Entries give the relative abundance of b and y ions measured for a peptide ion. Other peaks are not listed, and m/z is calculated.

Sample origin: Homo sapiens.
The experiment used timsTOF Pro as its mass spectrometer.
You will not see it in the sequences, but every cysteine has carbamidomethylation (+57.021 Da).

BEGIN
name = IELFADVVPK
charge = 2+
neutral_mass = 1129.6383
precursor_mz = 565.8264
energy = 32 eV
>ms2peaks
243.134 : 486 [b2]
244.166 : 999 [y2]
442.302 : 500 [y4]
503.286 : 87 [b4]
557.329 : 706 [y5]
628.366 : 806 [y6]
689.350 : 573 [b6]
775.435 : 713 [y7]
788.419 : 426 [b7]
888.519 : 539 [y8]
1017.562 : 280 [y9]
END

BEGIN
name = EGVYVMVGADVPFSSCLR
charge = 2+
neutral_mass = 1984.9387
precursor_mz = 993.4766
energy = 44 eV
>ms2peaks
286.140 : 51 [b3]
449.203 : 999 [b4]
548.271 : 382 [b5]
679.312 : 462 [b6]
769.366 : 628 [y6]
778.380 : 417 [b7]
835.402 : 417 [b8]
866.419 : 777 [y7]
906.439 : 354 [b9]
965.487 : 588 [y8]
1021.466 : 200 [b10]
1080.514 : 480 [y9]
1151.551 : 291 [y10]
1208.573 : 234 [y11]
1307.641 : 782 [y12]
1438.682 : 217 [y13]
1537.750 : 314 [y14]
END

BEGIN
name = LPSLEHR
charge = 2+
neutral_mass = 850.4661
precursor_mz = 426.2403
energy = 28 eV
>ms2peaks
211.144 : 186 [b2]
312.178 : 606 [y2]
441.220 : 542 [y3]
554.305 : 999 [y4]
738.389 : 928 [y6]
END

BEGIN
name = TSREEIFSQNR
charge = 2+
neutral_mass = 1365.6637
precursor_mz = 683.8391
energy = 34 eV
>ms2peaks
603.273 : 903 [b5]
651.321 : 999 [y5]
716.357 : 457 [b6]
764.405 : 744 [y6]
863.426 : 234 [b7]
893.448 : 521 [y7]
950.458 : 234 [b8]
1022.490 : 638 [y8]
1078.516 : 393 [b9]
1192.559 : 850 [b10]
END

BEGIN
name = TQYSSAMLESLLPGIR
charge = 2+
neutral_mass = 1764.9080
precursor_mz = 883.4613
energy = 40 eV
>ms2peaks
230.114 : 381 [b2]
288.203 : 430 [y2]
345.224 : 265 [y3]
393.177 : 447 [b3]
442.277 : 936 [y4]
480.209 : 175 [b4]
555.361 : 657 [y5]
567.241 : 276 [b5]
638.278 : 601 [b6]
668.445 : 251 [y6]
755.477 : 580 [y7]
769.319 : 280 [b7]
882.403 : 227 [b8]
884.520 : 999 [y8]
997.604 : 580 [y9]
1011.445 : 31 [b9]
1098.477 : 112 [b10]
1128.645 : 360 [y10]
1199.682 : 178 [y11]
1211.561 : 77 [b11]
1286.714 : 171 [y12]
1324.645 : 185 [b12]
1373.746 : 224 [y13]
1536.809 : 531 [y14]
END

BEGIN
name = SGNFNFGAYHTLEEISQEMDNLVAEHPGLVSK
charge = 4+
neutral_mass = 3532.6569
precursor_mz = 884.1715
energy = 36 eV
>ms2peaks
300.689 : 999 [y6++]
469.259 : 567 [y9++]
598.760 : 366 [b11++]
600.372 : 458 [y6]
667.283 : 393 [b6]
784.344 : 249 [b14++]
795.342 : 122 [b8]
866.473 : 231 [y8]
883.941 : 410 [y16++]
927.457 : 371 [y17++]
937.510 : 314 [y9]
958.405 : 170 [b9]
1036.579 : 846 [y10]
1048.520 : 284 [y19++]
1263.706 : 201 [y12]
1288.637 : 222 [y23++]
1509.773 : 310 [y14]
END

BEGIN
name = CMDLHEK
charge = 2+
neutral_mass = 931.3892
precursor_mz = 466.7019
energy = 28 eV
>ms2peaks
407.105 : 408 [b3]
526.298 : 489 [y4]
641.325 : 999 [y5]
657.248 : 357 [b5]
772.366 : 627 [y6]
END